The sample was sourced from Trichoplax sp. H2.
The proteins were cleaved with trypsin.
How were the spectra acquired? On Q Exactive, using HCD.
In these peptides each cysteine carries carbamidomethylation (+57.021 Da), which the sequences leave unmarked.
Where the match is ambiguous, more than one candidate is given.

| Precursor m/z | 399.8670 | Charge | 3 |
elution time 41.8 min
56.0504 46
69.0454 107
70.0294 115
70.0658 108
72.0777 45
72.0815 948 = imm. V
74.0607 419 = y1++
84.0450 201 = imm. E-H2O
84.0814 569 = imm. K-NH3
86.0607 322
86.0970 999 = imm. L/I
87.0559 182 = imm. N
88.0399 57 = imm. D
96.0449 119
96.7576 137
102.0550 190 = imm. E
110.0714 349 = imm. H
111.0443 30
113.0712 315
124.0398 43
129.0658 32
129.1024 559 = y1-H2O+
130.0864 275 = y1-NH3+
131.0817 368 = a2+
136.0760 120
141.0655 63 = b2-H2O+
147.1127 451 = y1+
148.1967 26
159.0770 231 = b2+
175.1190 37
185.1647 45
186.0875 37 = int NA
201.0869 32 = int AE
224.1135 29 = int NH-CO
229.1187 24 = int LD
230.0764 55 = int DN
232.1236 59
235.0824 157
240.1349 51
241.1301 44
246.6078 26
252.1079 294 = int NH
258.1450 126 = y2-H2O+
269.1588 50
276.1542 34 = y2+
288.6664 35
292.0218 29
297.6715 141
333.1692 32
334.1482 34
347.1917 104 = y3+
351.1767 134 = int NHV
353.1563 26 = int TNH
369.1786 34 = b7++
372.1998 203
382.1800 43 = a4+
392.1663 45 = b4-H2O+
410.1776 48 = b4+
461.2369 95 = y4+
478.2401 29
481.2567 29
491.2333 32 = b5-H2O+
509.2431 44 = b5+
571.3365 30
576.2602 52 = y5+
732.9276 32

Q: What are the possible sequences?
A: GTNHVLDNAEK
Certainty: 0.99

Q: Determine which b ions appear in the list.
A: b2, b4, b5 and b7.

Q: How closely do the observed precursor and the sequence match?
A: We calculate m/z 399.8668, so the error is +0.5 ppm.

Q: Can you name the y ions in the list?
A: y1, y2, y3, y4 and y5.